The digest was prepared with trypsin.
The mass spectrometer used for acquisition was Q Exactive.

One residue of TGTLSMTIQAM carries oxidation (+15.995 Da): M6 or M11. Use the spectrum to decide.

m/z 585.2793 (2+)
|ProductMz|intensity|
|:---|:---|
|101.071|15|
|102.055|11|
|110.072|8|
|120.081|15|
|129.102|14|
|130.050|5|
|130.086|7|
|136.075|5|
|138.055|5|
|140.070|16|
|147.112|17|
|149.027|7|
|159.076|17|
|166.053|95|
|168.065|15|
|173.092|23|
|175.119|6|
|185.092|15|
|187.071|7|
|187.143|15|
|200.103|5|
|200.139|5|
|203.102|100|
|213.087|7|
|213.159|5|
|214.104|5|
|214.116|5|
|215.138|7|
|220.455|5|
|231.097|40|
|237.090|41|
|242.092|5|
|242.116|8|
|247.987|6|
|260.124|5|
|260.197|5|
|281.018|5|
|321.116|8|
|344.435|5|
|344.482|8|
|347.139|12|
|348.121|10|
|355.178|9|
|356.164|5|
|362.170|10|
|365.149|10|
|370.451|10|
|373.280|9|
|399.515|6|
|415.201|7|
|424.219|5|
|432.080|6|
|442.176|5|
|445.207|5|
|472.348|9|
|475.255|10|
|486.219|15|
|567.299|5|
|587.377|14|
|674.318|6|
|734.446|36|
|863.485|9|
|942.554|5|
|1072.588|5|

Ion(s) y1 at 166.053, y2 at 237.090 and y3 at 365.149: match for M11, no match for M6. The peptide is TGTLSMTIQAM[Oxidation]; the site is M11.

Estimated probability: 99%
What each peak is: 166.053 y1 | 237.090 y2 | 173.092 y2-CH4SO | 159.076 b2 | 101.071 immonium Q | 347.139 y3-H2O | 102.055 y1-CH4SO | 348.121 y3-NH3 | 365.149 y3 | 242.116 b3-H2O | 674.318 b7-H2O | 260.124 b3